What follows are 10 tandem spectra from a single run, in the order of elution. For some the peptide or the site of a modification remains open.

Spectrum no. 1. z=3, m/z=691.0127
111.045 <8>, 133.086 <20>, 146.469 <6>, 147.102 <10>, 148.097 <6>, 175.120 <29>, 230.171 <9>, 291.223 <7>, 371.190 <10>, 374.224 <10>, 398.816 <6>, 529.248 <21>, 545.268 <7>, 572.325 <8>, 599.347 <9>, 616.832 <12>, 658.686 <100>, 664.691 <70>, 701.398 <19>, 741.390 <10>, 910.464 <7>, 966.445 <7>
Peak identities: y1 175.120; whole tag 230.171; b2 374.224; y5 545.268; b4 572.325; b11-H3PO4²⁺ 616.832; y7 741.390
Proposed sequence: (tmt)-GSPTPSPRPGS(ph)PVPGSER (prob. 55%); alternatively (tmt)-GSPTPS(ph)PRPGSPVPGSER (prob. 35%)
Too few site-determining ions to place the modification firmly.
Protein: GAS2-like protein 1 (Gas2l1, Q8JZP9)

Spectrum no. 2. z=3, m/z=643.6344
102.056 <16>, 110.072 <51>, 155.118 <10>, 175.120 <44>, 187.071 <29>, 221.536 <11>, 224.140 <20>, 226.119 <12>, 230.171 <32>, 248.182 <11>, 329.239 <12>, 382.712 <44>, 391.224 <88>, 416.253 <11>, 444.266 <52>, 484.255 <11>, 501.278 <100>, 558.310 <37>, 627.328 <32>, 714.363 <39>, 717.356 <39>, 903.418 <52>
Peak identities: imm(E) 102.056; y1 175.120; int. GE 187.071; int. PQ 226.119; whole tag 230.171; b1 329.239; b2 444.266; y4-NH3 484.255; y4 501.278; b3 558.310; b4-H3PO4 627.328; b5-H3PO4 714.363; y6 717.356; y8 903.418
Proposed sequence: (tmt)-VDNS(ph)SLTGESEPQTR (prob. 50%); alternatively (tmt)-VDNSS(ph)LTGESEPQTR (prob. 30%); alternatively (tmt)-VDNSSLT(ph)GESEPQTR (prob. 15%)
Too few site-determining ions to place the modification firmly.

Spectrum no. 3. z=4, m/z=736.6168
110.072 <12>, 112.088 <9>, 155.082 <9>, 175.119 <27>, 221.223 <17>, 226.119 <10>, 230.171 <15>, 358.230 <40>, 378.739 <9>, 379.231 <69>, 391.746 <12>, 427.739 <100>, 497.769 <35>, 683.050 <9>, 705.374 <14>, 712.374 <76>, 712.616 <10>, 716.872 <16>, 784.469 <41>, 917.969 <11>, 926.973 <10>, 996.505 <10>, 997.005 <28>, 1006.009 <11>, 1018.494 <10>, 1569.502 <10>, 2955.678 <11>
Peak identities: imm(H) 110.072; imm(R-NH3) 112.088; int. PG 155.082; y1 175.119; int. PQ 226.119; whole tag 230.171; b1 358.230; b5²⁺ 427.739; b7-H3PO4²⁺ 497.769; y8 784.469; y19-NH3²⁺ 917.969; y21-H3PO4²⁺ 996.505
Proposed sequence: (tmt)-QPQRDAS(ph)PGRGSHSQSSSPGALTLGR (prob. 40%); alternatively (tmt)-QPQRDASPGRGSHSQSSS(ph)PGALTLGR (prob. 15%)
Too few site-determining ions to place the modification firmly.

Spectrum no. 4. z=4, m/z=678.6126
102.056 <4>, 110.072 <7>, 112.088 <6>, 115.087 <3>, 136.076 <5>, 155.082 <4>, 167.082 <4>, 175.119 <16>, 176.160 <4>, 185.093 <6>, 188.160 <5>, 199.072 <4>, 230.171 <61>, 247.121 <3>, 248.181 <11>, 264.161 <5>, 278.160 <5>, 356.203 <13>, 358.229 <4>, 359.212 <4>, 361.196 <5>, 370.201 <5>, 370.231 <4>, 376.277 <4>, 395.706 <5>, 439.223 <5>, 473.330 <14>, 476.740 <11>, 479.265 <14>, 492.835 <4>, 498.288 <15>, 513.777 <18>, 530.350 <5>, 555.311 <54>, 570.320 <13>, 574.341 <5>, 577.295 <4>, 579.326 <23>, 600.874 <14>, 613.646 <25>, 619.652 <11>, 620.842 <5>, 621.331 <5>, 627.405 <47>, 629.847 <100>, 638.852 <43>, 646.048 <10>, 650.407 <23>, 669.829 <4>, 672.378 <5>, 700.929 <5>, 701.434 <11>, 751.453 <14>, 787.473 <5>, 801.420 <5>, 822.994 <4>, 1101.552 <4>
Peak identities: imm(E) 102.056; whole tag 230.171; b1 358.229; y1 376.277; y2 473.330; y5²⁺ 492.835; b3-H3PO4 498.288; y3 530.350; b4-H3PO4 555.311; int. SEK(tmt) 574.341; y7²⁺ 600.874; y4 627.405; y8²⁺ 650.407; y9²⁺ 700.929; y10²⁺ 751.453
Proposed sequence: (tmt)-QAS(ph)GPSSSGAATTVSEK(tmt)PGPK(tmt) (prob. 98%)
Backbone bonds with an ion: 10 of 20

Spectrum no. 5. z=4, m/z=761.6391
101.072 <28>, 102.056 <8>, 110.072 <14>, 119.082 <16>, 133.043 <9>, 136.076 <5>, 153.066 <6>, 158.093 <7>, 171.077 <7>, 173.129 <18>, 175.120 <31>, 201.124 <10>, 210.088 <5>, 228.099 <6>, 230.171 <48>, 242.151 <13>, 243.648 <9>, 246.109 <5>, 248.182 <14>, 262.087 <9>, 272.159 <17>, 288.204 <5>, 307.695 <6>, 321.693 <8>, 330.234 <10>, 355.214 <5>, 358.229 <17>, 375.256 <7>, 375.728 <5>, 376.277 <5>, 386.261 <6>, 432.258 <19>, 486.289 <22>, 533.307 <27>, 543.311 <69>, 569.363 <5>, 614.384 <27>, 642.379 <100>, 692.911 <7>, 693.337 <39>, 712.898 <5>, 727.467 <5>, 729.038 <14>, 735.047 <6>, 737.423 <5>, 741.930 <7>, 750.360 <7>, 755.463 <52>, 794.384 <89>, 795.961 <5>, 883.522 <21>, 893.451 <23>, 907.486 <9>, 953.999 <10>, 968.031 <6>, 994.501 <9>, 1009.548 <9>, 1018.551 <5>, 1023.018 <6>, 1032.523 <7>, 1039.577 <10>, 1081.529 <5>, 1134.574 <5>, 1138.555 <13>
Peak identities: imm(Q) 101.072; imm(E) 102.056; imm(C(cam)) 133.043; y1-NH3 158.093; int. TV-CO 173.129; y1 175.120; int. TV 201.124; int. GST-H2O 228.099; whole tag 230.171; int. LQ 242.151; int. GST 246.109; int. TC(cam) 262.087; y2 288.204; a1 330.234; b1 358.229; y4 432.258; b2 486.289; y5 533.307; b3 543.311; int. PK(tmt)N 569.363; a4 614.384; b4 642.379; y6 693.337; a5 727.467; b5 755.463; y7 794.384; b6 883.522; y8 893.451; y16²⁺ 953.999; y9 994.501; b8-H3PO4 1039.577; y10 1081.529; y11 1138.555
Proposed sequence: (tmt)-QQGVLQSS(ph)PK(tmt)NAEGSTVTC(cam)TGSIR (prob. 80%); alternatively (tmt)-QQGVLQS(ph)SPK(tmt)NAEGSTVTC(cam)TGSIR (prob. 15%)
Too few site-determining ions to place the modification firmly.
Protein: Phospholipid phosphatase-related protein type 4 (Plppr4, Q7TME0)

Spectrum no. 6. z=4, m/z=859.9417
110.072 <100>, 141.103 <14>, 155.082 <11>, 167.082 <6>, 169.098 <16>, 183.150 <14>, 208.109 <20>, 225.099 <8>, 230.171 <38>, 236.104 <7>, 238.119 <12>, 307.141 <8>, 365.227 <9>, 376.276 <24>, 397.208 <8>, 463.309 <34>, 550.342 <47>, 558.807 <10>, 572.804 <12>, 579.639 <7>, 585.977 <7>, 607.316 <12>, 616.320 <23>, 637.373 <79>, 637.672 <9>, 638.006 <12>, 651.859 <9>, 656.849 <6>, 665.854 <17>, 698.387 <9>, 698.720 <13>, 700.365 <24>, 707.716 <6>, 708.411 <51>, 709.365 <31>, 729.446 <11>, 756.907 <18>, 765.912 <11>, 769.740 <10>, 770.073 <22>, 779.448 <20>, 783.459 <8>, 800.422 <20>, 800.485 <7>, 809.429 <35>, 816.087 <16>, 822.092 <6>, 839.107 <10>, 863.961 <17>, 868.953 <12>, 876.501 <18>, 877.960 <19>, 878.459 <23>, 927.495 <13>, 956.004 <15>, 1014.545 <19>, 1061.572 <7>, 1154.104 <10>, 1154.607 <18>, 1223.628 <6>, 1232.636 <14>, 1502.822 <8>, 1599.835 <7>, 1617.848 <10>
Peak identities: imm(H) 110.072; int. AP-CO 141.103; int. GP 155.082; int. AP 169.098; int. SH 225.099; whole tag 230.171; b4²⁺ 365.227; y1 376.276; int. PIAD 397.208; y2 463.309; y3 550.342; b8²⁺ 572.804; b9-H2O²⁺ 607.316; b9²⁺ 616.320; y4 637.373; b16³⁺ 637.672; b16³⁺+i 638.006; b10-H2O²⁺ 656.849; b10²⁺ 665.854; b11-H2O²⁺ 700.365; b18³⁺ 707.716; y5 708.411; b11²⁺ 709.365; b4 729.446; b12-H2O²⁺ 756.907; b12²⁺ 765.912; b20³⁺ 769.740; b20³⁺+i 770.073; y6 779.448; b5-NH3 783.459; b13-H2O²⁺ 800.422; b5 800.485; b13²⁺ 809.429; b14-H2O²⁺ 868.953; y7 876.501; b14²⁺ 877.960; b14²⁺+i 878.459; b15²⁺ 927.495; b16²⁺ 956.004; b20²⁺ 1154.104; b20²⁺+i 1154.607; b13-H2O 1599.835; b13 1617.848
Proposed sequence: (tmt)-RLTEAPSC(cam)SVSISHVGPIADSS(ph)PAASSSK(tmt) (prob. 80%); alternatively (tmt)-RLTEAPSC(cam)SVSISHVGPIADS(ph)SPAASSSK(tmt) (prob. 20%)
Too few site-determining ions to place the modification firmly.
Protein: PHD finger protein 24 (Phf24, Q80TL4)

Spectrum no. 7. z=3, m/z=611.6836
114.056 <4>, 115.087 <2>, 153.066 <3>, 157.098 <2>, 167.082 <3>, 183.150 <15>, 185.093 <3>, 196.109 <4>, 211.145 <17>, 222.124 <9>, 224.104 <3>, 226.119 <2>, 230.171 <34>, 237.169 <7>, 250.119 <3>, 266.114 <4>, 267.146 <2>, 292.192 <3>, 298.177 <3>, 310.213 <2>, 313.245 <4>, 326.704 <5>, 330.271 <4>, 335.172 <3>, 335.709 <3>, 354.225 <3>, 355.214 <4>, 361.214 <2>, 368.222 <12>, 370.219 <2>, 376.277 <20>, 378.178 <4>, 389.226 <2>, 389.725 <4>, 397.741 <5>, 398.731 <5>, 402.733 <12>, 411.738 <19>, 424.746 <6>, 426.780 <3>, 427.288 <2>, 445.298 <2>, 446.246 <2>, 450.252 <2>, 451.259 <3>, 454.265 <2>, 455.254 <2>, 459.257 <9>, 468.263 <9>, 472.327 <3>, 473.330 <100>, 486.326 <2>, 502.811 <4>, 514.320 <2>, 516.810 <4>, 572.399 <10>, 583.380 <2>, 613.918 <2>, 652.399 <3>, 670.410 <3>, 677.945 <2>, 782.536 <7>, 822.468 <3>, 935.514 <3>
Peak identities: b1 114.056; whole tag 230.171; y2²⁺ 237.169; int. SPL 298.177; int. PLV 310.213; y1 376.277; y2 473.330; y3 572.399; int. PQK(tmt) 583.380; y7²⁺ 613.918; int. PQK(tmt)S 670.410; y8²⁺ 677.945; y5 782.536
Proposed sequence: (ac)-ATS(ph)PQK(tmt)SPLVPK(tmt) (prob. 80%); alternatively (ac)-AT(ph)SPQK(tmt)SPLVPK(tmt) (prob. 15%)
Too few site-determining ions to place the modification firmly.
Protein: Alpha-parvin (Parva, Q9EPC1)

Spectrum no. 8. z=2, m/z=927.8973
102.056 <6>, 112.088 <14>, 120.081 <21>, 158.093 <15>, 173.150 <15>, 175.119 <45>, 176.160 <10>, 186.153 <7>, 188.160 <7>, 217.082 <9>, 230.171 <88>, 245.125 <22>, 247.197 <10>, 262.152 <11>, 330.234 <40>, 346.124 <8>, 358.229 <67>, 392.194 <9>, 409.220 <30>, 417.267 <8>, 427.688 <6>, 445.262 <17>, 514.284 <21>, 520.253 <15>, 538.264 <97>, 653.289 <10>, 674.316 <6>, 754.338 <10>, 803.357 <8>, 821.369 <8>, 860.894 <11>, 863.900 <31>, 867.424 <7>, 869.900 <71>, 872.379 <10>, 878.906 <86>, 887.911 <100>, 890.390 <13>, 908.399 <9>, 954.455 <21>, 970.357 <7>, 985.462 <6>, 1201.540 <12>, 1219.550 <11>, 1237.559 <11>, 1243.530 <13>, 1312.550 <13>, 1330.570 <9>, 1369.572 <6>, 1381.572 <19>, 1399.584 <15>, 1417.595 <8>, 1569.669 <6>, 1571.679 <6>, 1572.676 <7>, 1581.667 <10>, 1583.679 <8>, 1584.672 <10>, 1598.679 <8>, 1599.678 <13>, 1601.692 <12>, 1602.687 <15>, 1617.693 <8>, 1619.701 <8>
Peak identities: imm(E) 102.056; imm(R-NH3) 112.088; imm(F) 120.081; y1-NH3 158.093; y1 175.119; int. ES 217.082; whole tag 230.171; y2-NH3 245.125; y2 262.152; a1 330.234; int. TDE 346.124; b1 358.229; y3-NH3 392.194; y3 409.220; a2 417.267; b2 445.262; b3-H3PO4 514.284; y4-H2O 520.253; y4 538.264; y5 653.289; b4-H3PO4 674.316; y6 754.338; b5-H3PO4 803.357; y7 867.424; parent-H3PO4²⁺ 878.906; b6-H3PO4 890.390; y8 954.455; b6-H2O 970.357; b9-H3PO4 1219.550; y10 1243.530; y11-H3PO4 1312.550; y12-H3PO4 1399.584
Proposed sequence: (tmt)-QSS(ph)C(cam)ESITDEFSR (prob. 98%)
Backbone bonds with an ion: 11 of 12
Protein: A-kinase anchor protein SPHKAP (Sphkap, Q6NSW3)

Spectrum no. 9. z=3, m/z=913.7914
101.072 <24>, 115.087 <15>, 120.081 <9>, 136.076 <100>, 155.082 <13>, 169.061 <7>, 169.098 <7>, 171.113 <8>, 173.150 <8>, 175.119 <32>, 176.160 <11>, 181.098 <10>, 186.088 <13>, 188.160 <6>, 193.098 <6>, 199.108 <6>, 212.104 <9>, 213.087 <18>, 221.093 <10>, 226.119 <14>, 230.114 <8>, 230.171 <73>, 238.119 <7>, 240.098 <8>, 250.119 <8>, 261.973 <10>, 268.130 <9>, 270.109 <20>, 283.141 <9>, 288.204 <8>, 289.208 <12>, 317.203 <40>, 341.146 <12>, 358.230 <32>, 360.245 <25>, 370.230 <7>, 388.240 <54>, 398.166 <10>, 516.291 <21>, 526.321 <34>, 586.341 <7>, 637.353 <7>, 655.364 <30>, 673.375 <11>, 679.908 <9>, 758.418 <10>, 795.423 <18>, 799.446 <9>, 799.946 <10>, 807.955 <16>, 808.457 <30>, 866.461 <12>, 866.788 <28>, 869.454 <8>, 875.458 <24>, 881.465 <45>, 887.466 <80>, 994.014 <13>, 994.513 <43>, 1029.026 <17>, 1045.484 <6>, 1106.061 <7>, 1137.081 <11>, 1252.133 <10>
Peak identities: imm(Q) 101.072; y1 175.119; whole tag 230.171; y2 288.204; a1 289.208; b1 317.203; a2 360.245; b2-H2O 370.230; b2 388.240; y4 516.291; b4 586.341; b5-H3PO4 655.364; y6 758.418; y11-NH3²⁺ 799.446; y11-NH3²⁺+i 799.946; y11²⁺ 807.955; y11²⁺+i 808.457; y7-H2O 869.454; y7 887.466; y14²⁺ 994.014
Proposed sequence: (tmt)-SAPTS(ph)PC(cam)DQELK(tmt)ELENNIR (prob. 98%)
Backbone bonds with an ion: 10 of 18
Protein: Protein kinase C epsilon type (Prkce, P16054)

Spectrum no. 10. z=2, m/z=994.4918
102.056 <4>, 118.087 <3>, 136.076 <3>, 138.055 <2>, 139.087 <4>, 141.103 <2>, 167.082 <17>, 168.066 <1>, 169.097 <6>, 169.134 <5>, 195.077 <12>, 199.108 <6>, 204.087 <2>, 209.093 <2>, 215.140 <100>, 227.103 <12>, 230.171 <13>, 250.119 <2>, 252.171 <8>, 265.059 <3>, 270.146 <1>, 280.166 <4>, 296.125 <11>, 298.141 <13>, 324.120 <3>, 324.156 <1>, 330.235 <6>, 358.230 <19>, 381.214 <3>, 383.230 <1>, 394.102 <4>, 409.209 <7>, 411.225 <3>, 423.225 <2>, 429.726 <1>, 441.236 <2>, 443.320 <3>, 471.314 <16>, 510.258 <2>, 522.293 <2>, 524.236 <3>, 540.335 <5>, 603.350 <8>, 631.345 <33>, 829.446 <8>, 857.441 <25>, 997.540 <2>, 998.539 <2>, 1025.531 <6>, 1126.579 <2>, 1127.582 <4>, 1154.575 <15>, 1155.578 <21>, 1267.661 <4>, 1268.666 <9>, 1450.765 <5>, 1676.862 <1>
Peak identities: imm(E) 102.056; y1 118.087; int. PA-CO 141.103; int. PA 169.097; int. PE-CO 199.108; int. PE-H2O 209.093; y2 215.140; int. PE 227.103; whole tag 230.171; int. S(ph)P 265.059; int. EPA 298.141; int. PEP 324.156; a1 330.235; b1 358.230; int. S(ph)PE 394.102; int. PAEI 411.225; y4-H2O 423.225; y4 441.236; a2 443.320; b2 471.314; y5-H3PO4 510.258; int. PEPAE 524.236; a3 603.350; b3 631.345; a5 829.446; b5 857.441; a7 997.540; a7+i 998.539; b7 1025.531; a8 1126.579; b8 1154.575; b8+i 1155.578; b9 1267.661
Proposed sequence: (tmt)-QLC(cam)PEPAEILS(ph)PEPV (prob. 99%)
Backbone bonds with an ion: 10 of 14
Protein: Guanine nucleotide exchange factor DBS (Mcf2l, Q64096)

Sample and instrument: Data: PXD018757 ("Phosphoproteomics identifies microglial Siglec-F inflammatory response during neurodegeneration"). Biological source: Mus musculus. Cleaved with trypsin. How were the ions fragmented? By HCD.